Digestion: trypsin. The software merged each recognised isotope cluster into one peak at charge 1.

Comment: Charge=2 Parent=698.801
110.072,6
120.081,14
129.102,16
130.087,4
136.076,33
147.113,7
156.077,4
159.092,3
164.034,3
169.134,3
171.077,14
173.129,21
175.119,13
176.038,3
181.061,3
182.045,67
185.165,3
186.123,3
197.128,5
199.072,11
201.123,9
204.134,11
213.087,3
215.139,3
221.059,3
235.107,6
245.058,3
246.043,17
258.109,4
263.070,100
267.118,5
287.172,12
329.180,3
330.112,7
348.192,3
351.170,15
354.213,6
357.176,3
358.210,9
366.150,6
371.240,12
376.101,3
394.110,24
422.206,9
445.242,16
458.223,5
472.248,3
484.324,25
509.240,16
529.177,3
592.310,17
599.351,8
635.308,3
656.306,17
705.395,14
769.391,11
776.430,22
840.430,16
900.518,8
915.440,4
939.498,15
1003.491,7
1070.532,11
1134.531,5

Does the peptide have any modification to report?
Yes. Modification list: oxidation on M2 and oxidation on M10.

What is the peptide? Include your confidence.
{"DM(ox)MYALFSAM(ox)GK": "99%"}

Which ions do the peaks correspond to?
120.081 Imm-F
129.102 y(1)-H2O
130.087 y(1)-NH3
136.076 Imm-Y
147.113 y(1)
186.123 y(2)-H2O
199.072 b(2)-CH4SO
204.134 y(2)
245.058 b(2)-H2O
263.070 b(2)
287.172 y(3)-CH4SO
330.112 b(3)-CH4SO
348.192 internal YAL
351.170 y(3)
358.210 y(4)-CH4SO
366.150 internal MYA
376.101 b(3)-H2O
394.110 b(3)
422.206 y(4)
445.242 y(5)-CH4SO
509.240 y(5)
592.310 y(6)-CH4SO
656.306 y(6)
705.395 y(7)-CH4SO
769.391 y(7)
776.430 y(8)-CH4SO
840.430 y(8)
939.498 y(9)-CH4SO
1003.491 y(9)
1070.532 y(10)-CH4SO
1134.531 y(10)